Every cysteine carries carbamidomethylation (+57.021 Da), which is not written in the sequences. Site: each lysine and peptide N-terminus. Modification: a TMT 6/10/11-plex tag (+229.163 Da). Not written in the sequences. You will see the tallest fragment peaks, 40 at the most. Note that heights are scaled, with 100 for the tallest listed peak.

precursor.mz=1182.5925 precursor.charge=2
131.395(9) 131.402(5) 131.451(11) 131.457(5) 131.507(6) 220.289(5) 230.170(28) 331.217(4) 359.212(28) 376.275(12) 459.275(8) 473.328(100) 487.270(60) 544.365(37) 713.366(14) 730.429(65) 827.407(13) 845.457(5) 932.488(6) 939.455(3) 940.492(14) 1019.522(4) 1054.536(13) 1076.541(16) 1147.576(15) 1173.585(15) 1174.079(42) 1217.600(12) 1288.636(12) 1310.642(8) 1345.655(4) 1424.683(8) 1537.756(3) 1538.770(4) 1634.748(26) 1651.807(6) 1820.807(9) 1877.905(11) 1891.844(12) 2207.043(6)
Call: EQPENLNYAGSSDGEAPK
Reliability: almost certain, 99%
PTMs: only the fixed ones
Calculated monoisotopic mass: 2363.1647 Da
Precursor error: +2.4 ppm
Explained intensity: 93%
Cleavages seen: 15 of 17
Protein: Protein translocase subunit SecA (secA, A0A6P1ZP92)
Residues: 788-805
Protein's organism: Oceanidesulfovibrio marinus
Order taken from the database: P3-E4, G14-E15
Interpreted peaks: y1+ (376.275); y2+ (473.328); y3+ (544.365); y5+ (730.429); y6+ (845.457); y7+ (932.488); y8+ (1019.522); y9+ (1076.541); y10+ (1147.576); y11+ (1310.642); y12+ (1424.683); y13+ (1537.756); y14+ (1651.807); y16+ (1877.905); y16++ (939.455); b1+ (359.212); b2+ (487.270); b4+ (713.366); b5+ (827.407); b6+ (940.492); b7+ (1054.536); b8+ (1217.600); b9+ (1288.636); b10+ (1345.655); b13+ (1634.748); b15+ (1820.807); b16+ (1891.844); a1+ (331.217); a2+ (459.275); prec-H2O++ (1173.585); prec-NH3++ (1174.079); cleaved tag (230.170); y13+ isotope (1538.770)

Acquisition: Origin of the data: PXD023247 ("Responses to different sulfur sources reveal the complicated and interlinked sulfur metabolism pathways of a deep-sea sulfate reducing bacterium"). Sample species: Oceanidesulfovibrio marinus. Experimental condition: run type: fraction series; strain: CS1; material: cells. Digestion: trypsin. The instrument in this experiment was Q Exactive Plus; ions were fragmented by HCD.